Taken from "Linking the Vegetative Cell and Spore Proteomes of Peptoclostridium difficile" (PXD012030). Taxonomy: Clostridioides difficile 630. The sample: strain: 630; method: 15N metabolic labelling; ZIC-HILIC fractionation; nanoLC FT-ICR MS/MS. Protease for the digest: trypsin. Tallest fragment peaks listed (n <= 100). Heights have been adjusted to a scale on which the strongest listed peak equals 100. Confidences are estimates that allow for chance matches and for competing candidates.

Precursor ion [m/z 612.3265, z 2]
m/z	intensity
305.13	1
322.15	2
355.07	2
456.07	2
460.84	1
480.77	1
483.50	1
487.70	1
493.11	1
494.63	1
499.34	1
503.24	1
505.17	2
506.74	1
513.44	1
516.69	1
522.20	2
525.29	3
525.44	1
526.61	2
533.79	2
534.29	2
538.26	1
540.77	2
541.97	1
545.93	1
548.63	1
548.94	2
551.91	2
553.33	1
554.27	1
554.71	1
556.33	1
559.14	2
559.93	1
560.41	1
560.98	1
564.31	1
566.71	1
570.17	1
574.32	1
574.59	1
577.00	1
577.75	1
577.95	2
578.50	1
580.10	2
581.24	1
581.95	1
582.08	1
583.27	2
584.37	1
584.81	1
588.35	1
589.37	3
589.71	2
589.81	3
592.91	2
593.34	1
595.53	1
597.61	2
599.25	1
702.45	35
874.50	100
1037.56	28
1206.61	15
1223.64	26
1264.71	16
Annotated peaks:
- y5, 589.37
- y6, 702.45
- y8, 874.50
- y9, 1037.56
- b4, 522.20
- a2, 322.15
- prec, 1223.64
Top candidate: WYGDLSNLKK - 0.90
Mods: none; Monoisotopic mass: 1222.6346 Da; Backbone bonds with an ion: 4 of 9; Protein: MazG-like family protein (CD630_36610, Q181R3); Organism: Clostridioides difficile; Precursor neutral mass: 1222.638 Da